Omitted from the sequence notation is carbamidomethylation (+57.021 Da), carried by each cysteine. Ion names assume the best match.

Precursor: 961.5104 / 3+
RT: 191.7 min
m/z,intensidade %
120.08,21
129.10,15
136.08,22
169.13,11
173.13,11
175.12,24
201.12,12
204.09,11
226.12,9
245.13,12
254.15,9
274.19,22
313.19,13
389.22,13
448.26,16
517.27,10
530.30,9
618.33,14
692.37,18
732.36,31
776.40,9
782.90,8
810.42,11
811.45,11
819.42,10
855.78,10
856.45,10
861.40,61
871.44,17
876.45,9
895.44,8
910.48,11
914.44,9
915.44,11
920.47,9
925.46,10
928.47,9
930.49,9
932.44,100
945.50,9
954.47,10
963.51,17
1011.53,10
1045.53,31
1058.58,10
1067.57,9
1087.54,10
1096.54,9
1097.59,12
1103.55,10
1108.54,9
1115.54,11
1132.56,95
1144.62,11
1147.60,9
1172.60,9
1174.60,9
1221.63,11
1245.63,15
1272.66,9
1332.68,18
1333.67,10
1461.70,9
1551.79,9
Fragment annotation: 175.12 is y1 | 274.19 is y2 | 389.22 is y3 | 517.27 is y4 | 618.33 is y5 | 732.36 is y6 | 861.40 is y7 | 932.44 is y8 | 1045.53 is y9 | 1132.56 is y10 | 1245.63 is y11 | 1332.68 is y12 | 1461.70 is y13 | 448.26 is b4 | 692.37 is b6 | 819.42 is b15++ | 1011.53 is b19++ | 914.44 is y8-H2O | 1115.54 is y10-NH3 | 1087.54 is y20-NH3++ | 810.42 is b15-H2O++ | 910.48 is b17-H2O++ | 1067.57 is b20-NH3++ | 1174.60 is b22-H2O++ | 173.13 is internal-SL-CO | 201.12 is internal-SL | 245.13 is internal-PF | 254.15 is internal-GVP | 530.30 is internal-PVGLY | 120.08 is imm(F) | 136.08 is imm(Y)
Leading candidate: YKGVPFPVGLYSLESISLAENTQDVR (99%)
PTMs: none
Elemental formula: C131H204N32O41
Calculated monoisotopic mass: 2881.4862 Da
Explained intensity: 66%
Bond coverage: 15 of 25
Source protein: Sulfotransferase 2B1 (SULT2B1, O00204)
Position in protein: 34-59
Species: Homo sapiens
Precursor neutral mass: 2881.509 Da

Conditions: Source species: Homo sapiens. Sample conditions: material: FFPE prostate tissue; extract: whole cell protein extract; method: super-SILAC spike-in, SAX fractionation, Q Exactive. The protease used was trypsin. Fragmented by HCD.